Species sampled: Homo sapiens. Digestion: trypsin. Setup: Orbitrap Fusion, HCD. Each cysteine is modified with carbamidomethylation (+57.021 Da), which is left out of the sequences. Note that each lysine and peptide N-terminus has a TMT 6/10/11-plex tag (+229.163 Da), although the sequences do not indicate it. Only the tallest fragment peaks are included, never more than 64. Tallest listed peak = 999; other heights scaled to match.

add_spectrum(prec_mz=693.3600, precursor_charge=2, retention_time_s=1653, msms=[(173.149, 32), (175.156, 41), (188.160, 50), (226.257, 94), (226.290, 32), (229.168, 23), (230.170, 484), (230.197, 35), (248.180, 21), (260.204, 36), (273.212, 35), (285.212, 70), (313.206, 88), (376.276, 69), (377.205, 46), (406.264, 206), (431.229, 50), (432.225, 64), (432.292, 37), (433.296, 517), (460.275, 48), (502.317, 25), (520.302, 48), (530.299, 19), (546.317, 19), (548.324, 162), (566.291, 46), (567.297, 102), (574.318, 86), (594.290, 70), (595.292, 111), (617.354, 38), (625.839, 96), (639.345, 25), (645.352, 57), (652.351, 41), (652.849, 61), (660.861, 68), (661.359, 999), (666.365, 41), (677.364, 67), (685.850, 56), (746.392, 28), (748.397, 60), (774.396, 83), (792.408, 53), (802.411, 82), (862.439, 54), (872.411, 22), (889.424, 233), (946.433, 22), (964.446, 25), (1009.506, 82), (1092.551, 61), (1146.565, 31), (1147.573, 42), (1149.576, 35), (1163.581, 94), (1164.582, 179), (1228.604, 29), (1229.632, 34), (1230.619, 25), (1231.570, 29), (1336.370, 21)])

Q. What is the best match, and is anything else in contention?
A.
1. M(ox)FNAEN(deam)GK (prob. 99%)

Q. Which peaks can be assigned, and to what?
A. 376.276 y1 | 433.296 y2 | 548.324 y3 | 677.364 y4 | 748.397 y5 | 862.439 y6 | 1009.506 y7 | 377.205 b1 | 460.275 b2-64 | 574.318 b3-64 | 645.352 b4-64 | 774.396 b5-64 | 889.424 b6-64 | 661.359 precursor-64^2 | 230.170 intact tag

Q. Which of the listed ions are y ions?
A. y1, y2, y3, y4, y5, y6 and y7.

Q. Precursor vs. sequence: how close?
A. The error is -0.6 ppm relative to the theoretical m/z of 693.3604.